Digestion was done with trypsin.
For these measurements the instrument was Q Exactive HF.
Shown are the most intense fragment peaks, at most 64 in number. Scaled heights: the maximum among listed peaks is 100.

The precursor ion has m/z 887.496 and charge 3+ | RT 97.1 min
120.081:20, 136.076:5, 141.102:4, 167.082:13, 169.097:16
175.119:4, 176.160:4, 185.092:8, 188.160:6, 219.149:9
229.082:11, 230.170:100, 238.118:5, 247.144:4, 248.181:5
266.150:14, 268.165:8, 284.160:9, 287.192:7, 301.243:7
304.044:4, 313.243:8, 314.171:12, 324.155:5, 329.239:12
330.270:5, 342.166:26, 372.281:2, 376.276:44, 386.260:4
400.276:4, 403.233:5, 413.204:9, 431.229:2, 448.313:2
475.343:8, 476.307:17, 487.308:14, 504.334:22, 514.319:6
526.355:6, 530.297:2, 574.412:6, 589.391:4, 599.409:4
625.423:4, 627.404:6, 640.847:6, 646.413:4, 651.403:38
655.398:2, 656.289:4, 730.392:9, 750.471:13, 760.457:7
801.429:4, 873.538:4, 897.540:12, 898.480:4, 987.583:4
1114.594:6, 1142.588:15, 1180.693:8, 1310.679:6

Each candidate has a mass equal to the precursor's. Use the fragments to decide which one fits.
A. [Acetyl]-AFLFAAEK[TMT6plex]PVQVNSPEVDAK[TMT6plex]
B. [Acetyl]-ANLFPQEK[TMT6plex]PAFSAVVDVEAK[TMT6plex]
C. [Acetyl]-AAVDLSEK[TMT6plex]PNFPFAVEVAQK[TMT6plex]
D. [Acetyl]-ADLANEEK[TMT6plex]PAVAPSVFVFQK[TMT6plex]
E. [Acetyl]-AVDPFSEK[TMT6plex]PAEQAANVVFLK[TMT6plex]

(D)

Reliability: 0.99
Peak assignments: [(120.081, "F immonium"), (229.082, "b2"), (230.170, "tag ion"), (266.150, "int(PSV-H2O)"), (268.165, "int(PAV)"), (284.160, "int(PSV)"), (314.171, "a3"), (324.155, "b3-H2O"), (342.166, "b3"), (376.276, "y1"), (413.204, "b4"), (431.229, "int(PSVF)"), (487.308, "y2-NH3"), (504.334, "y2"), (526.355, "int(K[TMT6plex]PA)"), (530.297, "int(PSVFV)"), (625.423, "int(K[TMT6plex]PAV)"), (651.403, "y3"), (655.398, "int(EK[TMT6plex]PA)"), (656.289, "b6"), (730.392, "int(NEEK[TMT6plex])"), (750.471, "y4"), (897.540, "y5"), (1114.594, "a8"), (1142.588, "b8"), (1180.693, "y8"), (1310.679, "b10")]